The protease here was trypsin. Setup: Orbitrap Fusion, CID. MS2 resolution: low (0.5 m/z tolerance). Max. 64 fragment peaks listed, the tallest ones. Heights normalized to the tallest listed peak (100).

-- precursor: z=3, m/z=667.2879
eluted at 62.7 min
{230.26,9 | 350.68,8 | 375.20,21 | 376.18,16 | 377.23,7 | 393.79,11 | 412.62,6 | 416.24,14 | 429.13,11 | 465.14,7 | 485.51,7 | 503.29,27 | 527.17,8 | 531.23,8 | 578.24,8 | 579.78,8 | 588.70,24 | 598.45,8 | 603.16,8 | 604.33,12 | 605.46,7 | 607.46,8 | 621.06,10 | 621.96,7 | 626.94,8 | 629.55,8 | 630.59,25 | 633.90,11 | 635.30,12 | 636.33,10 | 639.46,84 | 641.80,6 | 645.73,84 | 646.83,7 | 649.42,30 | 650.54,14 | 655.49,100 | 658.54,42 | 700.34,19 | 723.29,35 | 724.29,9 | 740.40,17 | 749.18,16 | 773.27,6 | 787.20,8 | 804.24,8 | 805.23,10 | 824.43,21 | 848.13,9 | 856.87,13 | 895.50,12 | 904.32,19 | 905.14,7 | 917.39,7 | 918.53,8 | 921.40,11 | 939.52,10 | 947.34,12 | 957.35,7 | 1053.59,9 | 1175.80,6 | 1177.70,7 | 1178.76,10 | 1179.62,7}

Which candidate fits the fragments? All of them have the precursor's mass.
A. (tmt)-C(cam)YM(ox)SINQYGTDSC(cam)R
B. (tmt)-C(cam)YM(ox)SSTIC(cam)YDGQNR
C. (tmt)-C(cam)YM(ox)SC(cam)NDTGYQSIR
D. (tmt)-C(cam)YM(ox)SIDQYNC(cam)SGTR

C

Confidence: firm, 99%
Interpreted peaks: 350.68 b(3)^2, 375.20 y(3), 412.62 y(7)^2, 503.29 y(4), 527.17 y(9)^2, 531.23 b(6)^2, 579.78 b(7)-H2O^2, 588.70 b(7)^2, 598.45 y(10)-H2O^2, 607.46 y(10)^2, 639.46 b(8)^2, 641.80 y(11)-H2O^2, 658.54 b(9)-H2O^2, 700.34 b(3), 723.29 y(6), 740.40 b(10)-H2O^2, 749.18 b(10)^2, 787.20 b(4), 824.43 y(7), 856.87 b(12)^2, 904.32 b(13)-H2O^2, 921.40 y(8)-H2O, 939.52 y(8), 947.34 b(5), 1053.59 y(9)